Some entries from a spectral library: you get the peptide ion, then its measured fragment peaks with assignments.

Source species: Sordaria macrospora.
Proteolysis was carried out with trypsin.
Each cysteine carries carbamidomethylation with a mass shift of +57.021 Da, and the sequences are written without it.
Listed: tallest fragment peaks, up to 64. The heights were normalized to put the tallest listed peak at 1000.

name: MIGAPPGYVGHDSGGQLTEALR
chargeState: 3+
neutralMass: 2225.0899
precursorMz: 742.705
msms:
  171.113: 36  # IG internal
  172.115: 281
  175.118: 80  # y1
  217.137: 1000  # a2
  226.118: 27  # GAP internal
  242.151: 81  # QL internal
  245.132: 229  # b2
  252.134: 14  # PPG internal
  260.107: 13
  271.147: 36
  297.192: 18
  302.153: 554  # b3
  318.145: 28  # PGY internal
  345.195: 87  # a4
  359.239: 61  # y3
  373.190: 65  # b4
  387.202: 46
  415.196: 68  # PPGY internal
  486.268: 46
  488.283: 31  # y4
  514.265: 81  # PPGYV internal
  571.290: 20  # PPGYVG internal
  589.331: 104  # y5
  642.320: 50  # y12 2+
  702.412: 61  # y6
  708.339: 41
  720.353: 12
  726.320: 18
  823.367: 119
  830.909: 25
  878.927: 68  # y17 2+
  879.435: 159
  887.492: 44  # y8
  927.460: 308  # y18 2+
  927.960: 776
  944.507: 88  # y9
  963.477: 16
  1025.460: 17
  1031.547: 326  # y10
  1146.576: 207  # y11
  1152.500: 32
  1283.628: 124  # y12
  1340.652: 342  # y13
  1439.710: 62  # y14
  1440.728: 92
  1496.617: 18
  1659.780: 66
  1659.807: 123  # y16
  1679.810: 15
  1756.818: 52
  1757.839: 97
  1835.878: 99  # y18-H2O
  1853.917: 39  # y18
  1981.972: 202  # y20
Probability correct: 99%

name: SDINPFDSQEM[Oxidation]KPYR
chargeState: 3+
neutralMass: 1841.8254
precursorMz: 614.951
msms:
  129.103: 27
  136.075: 30  # imm(Y)
  157.061: 77
  175.072: 54  # a2
  175.119: 59  # y1
  183.113: 35
  199.180: 28
  201.123: 49
  203.066: 118  # b2
  217.134: 124  # PF-CO internal
  228.134: 111  # IN internal
  235.108: 141  # FD-CO internal
  245.128: 43  # PF internal
  263.104: 44  # FD internal
  270.145: 48
  288.154: 27  # a3
  298.141: 29  # b3-H2O
  316.150: 76  # b3
  342.142: 25
  346.140: 38
  360.155: 95  # PFD internal
  371.154: 24
  430.195: 31  # b4
  435.235: 241  # y3
  471.887: 76
  495.754: 35  # y8-CH4SO 2+
  498.550: 27
  502.274: 25
  527.754: 68  # y8 2+
  534.242: 29
  553.268: 45  # y9-CH4SO 2+
  563.332: 56  # y4
  585.265: 109  # y9 2+
  646.371: 43  # y5-CH4SO
  658.797: 150  # y10 2+
  698.324: 45  # y11-H2O 2+
  710.366: 55  # y5
  761.370: 24
  775.409: 43  # y6-CH4SO
  839.410: 65  # y6
  872.379: 35
  874.454: 49
  903.463: 26  # y7-CH4SO
  930.493: 28
  959.513: 23
  967.468: 49  # y7
  979.415: 33
  985.478: 26
  990.500: 85  # y8-CH4SO
  1002.500: 25
  1054.504: 117  # y8
  1055.492: 25
  1105.525: 129  # y9-CH4SO
  1151.505: 40
  1169.526: 200  # y9
  1252.596: 153  # y10-CH4SO
  1298.565: 28
  1316.601: 70  # y10
  1349.660: 465
  1379.539: 49
  1396.619: 42  # y11-NH3
  1413.647: 1000  # y11
  1463.690: 100  # y12-CH4SO
  1527.691: 181  # y12
Probability correct: 99%

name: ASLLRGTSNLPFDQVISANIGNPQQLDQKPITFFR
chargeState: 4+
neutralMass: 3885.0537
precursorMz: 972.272
msms:
  354.178: 49  # PQQ internal
  360.154: 162  # PFD internal
  377.182: 73
  386.202: 28  # ISAN internal
  469.254: 29  # y3
  488.213: 251  # PFDQ internal
  499.281: 24
  570.301: 31  # y4
  582.284: 29  # PQQLD internal
  587.283: 109  # PFDQV internal
  699.406: 36  # b7
  751.388: 77
  780.439: 397  # y6
  800.928: 31  # y13-NH3 2+
  852.394: 60
  866.447: 22  # y14 2+
  866.966: 39
  900.494: 146  # b9
  901.482: 84
  908.526: 49  # y7
  951.494: 25
  952.014: 33
  985.580: 139  # a10
  986.573: 143
  1009.525: 62
  1013.573: 1000  # b10
  1036.594: 225  # y8
  1038.583: 31
  1044.053: 33  # y18 2+
  1044.544: 76
  1089.083: 56
  1150.166: 23
  1151.604: 135  # y9
  1153.600: 22
  1194.126: 63
  1257.678: 44  # b12
  1258.672: 60  # b12 M+1
  1264.686: 54  # y10
  1345.662: 23
  1372.703: 81
  1372.734: 41  # b13
  1392.724: 23
  1393.747: 25
  1438.204: 25
  1500.775: 32  # b14
  1501.747: 24
  1582.814: 43  # b15-NH3
  1599.847: 207  # b15
  1600.827: 54  # y13-NH3
  1613.228: 34
  1617.830: 106
  1617.870: 376  # y13
  1619.858: 82
  1703.788: 50
  1788.917: 27
  1788.945: 478  # y15
  1789.908: 48
  1790.886: 23
  2016.080: 201  # y17
  2174.129: 564  # y19
  2229.692: 23
  2270.153: 112  # y20-NH3
  2287.208: 808  # y20
  2557.978: 24
Probability correct: 99%

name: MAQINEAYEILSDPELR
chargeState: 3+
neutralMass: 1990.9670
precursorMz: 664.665
msms:
  147.112: 35
  159.092: 29
  164.269: 17
  175.089: 24  # a2
  175.119: 68  # y1
  183.113: 18  # LS-H2O internal
  190.850: 17
  197.129: 16
  199.178: 29
  201.124: 43  # LS internal
  209.462: 17
  215.140: 25
  227.102: 23  # PE internal
  235.109: 17  # AY internal
  257.652: 17  # y4 2+
  288.204: 159  # y2
  293.113: 66  # YE internal
  315.130: 30  # NEA internal
  324.189: 25
  331.143: 68  # b3
  342.183: 19
  364.147: 19  # EAY internal
  393.213: 22
  464.251: 30
  497.266: 33  # y4-NH3
  514.299: 1000  # y4
  514.386: 10
  629.323: 115  # y5
  645.271: 22
  676.907: 22
  687.314: 41  # b6
  716.359: 502  # y6
  741.320: 58  # b7-NH3
  758.342: 153  # b7
  764.427: 27
  829.441: 371  # y7
  861.476: 86
  904.402: 26  # b8-NH3
  921.415: 88  # b8
  942.517: 153  # y8
  1050.449: 192  # b9
  1071.559: 51  # y9
  1476.155: 35
Probability correct: 99%